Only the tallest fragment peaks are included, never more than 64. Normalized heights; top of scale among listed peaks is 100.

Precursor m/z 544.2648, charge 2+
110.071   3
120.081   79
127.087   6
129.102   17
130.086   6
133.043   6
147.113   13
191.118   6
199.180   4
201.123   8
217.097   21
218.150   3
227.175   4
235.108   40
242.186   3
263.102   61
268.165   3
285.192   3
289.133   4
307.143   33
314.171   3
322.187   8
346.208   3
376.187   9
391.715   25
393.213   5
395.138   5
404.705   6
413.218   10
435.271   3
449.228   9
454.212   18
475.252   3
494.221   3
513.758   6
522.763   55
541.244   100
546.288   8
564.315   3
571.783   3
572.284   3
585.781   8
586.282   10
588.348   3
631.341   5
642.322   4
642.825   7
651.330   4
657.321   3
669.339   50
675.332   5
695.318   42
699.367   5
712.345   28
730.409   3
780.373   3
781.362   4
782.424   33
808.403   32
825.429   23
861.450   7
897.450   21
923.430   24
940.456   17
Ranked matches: {"FDIK[Carbamyl]SFC[Carbamidomethyl]K": "fairly confident, 90%"}
Monoisotopic mass: 1086.5168 Da | Mass error: -1.6 ppm | Intensity explained: 60% | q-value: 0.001 | Species: Homo sapiens | Order taken from the database: none
Annotated peaks:
110.071   3 = none
120.081   79 = immonium F
127.087   6 = none
129.102   17 = y1-H2O
130.086   6 = y1-NH3
133.043   6 = immonium C(cam)
147.113   13 = y1
191.118   6 = none
199.180   4 = none
201.123   8 = none
217.097   21 = none
218.150   3 = none
227.175   4 = none
235.108   40 = a2
242.186   3 = none
263.102   61 = b2
268.165   3 = none
285.192   3 = int(IK[Carbamyl])
289.133   4 = y2-H2O
307.143   33 = y2
314.171   3 = none
322.187   8 = none
346.208   3 = none
376.187   9 = b3
391.715   25 = none
393.213   5 = none
395.138   5 = int(SFC[Carbamidomethyl])
404.705   6 = y6-NH3²⁺
413.218   10 = y6²⁺
435.271   3 = none
449.228   9 = none
454.212   18 = y3
475.252   3 = none
494.221   3 = none
513.758   6 = none
522.763   55 = none
541.244   100 = y4
546.288   8 = none
564.315   3 = none
571.783   3 = none
572.284   3 = none
585.781   8 = none
586.282   10 = none
588.348   3 = none
631.341   5 = none
642.322   4 = none
642.825   7 = none
651.330   4 = none
657.321   3 = none
669.339   50 = none
675.332   5 = none
695.318   42 = y5-NH3
699.367   5 = none
712.345   28 = y5
730.409   3 = none
780.373   3 = none
781.362   4 = none
782.424   33 = none
808.403   32 = y6-NH3
825.429   23 = y6
861.450   7 = none
897.450   21 = none
923.430   24 = y7-NH3
940.456   17 = y7

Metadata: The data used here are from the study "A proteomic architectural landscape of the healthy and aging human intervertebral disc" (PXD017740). Source organism: Homo sapiens. Recorded for this sample: material: intervertebral disc; extract: 4M guanidine hydrochloride extract, tryptic peptides; fraction: high pH reversed-phase fraction 2. The digest was prepared with trypsin. Acquisition: HCD on Orbitrap Fusion Lumos.